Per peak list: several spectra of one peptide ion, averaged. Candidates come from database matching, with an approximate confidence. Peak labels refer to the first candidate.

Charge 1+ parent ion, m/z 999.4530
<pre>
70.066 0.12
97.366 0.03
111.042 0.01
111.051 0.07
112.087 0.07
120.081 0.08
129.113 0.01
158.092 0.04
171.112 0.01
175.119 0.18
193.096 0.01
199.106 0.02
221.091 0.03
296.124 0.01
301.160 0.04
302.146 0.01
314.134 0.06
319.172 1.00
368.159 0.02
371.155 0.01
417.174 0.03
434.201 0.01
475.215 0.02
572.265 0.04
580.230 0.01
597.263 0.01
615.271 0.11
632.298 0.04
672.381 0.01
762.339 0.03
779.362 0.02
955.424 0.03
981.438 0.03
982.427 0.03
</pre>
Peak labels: 175.119 (y1 +R), 319.172 (y3 +GS), 434.201 (y4 +D), 632.298 (y6 +PT), 779.362 (y7 +F), 221.091 (b2 +GY), 368.159 (b3 +F), 301.160 (y3-H2O), 417.174 (y4-NH3), 615.271 (y6-NH3), 762.339 (y7-NH3), 193.096 (a2), 981.438 (prec-H2O), 982.427 (prec-NH3), 171.112 (PT-CO internal), 199.106 (PT internal), 296.124 (PTD-H2O internal), 314.134 (PTD internal), 371.155 (PTDG internal), 70.066 (P immonium), 112.087 (R-NH3 immonium), 120.081 (F immonium), 129.113 (R immonium)
Peptide: GYFPTDGSR
Estimated confidence: almost certain
Formula: C44H62N12O15
Matched intensity: 87%
Cleavages seen: 5 of 8

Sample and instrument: Biological source: Escherichia coli. Fragmentation | HCD.